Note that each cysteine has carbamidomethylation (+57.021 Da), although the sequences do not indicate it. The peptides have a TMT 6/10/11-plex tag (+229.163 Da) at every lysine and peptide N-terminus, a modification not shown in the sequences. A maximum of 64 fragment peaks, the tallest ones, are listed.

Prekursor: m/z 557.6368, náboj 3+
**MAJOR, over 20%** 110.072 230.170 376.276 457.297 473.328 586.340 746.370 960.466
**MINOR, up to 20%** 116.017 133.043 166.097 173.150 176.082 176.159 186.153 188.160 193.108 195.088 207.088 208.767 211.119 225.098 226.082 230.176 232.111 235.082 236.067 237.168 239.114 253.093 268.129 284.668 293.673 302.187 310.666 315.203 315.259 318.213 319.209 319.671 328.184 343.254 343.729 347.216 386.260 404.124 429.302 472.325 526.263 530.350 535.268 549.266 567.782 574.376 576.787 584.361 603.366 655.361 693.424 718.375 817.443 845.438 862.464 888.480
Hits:
1. LNECVDHTPK [high, 99%]
Modifications: only the fixed ones
Error: +1.3 ppm
Share of listed intensity explained: 80%
Bonds covered: 9 of 9
Residues the ladder does not order: none
Peaks accounted for:
- 376.276: y1
- 473.328: y2
- 237.168: y2^2+
- 574.376: y3
- 343.254: b1
- 457.297: b2
- 586.340: b3
- 746.370: b4
- 845.438: b5
- 960.466: b6
- 549.266: b7^2+
- 693.424: y4-H2O
- 347.216: y4-H2O^2+
- 315.259: a1
- 429.302: a2
- 718.375: a4
- 817.443: a5
- 211.119: internal HT-CO
- 225.098: internal DH-CO
- 239.114: internal HT
- 253.093: internal DH
- 404.124: internal NEC
- 110.072: Imm-H
- 133.043: Imm-C(cam)
- 230.170: whole tag

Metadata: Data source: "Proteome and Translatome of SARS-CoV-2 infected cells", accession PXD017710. The sample was prepared from Homo sapiens. Sample conditions: run type: fraction series; material: cells; fraction: 3. Peptides were generated by digestion with trypsin. Instrument: Q Exactive HF (fragmentation by HCD).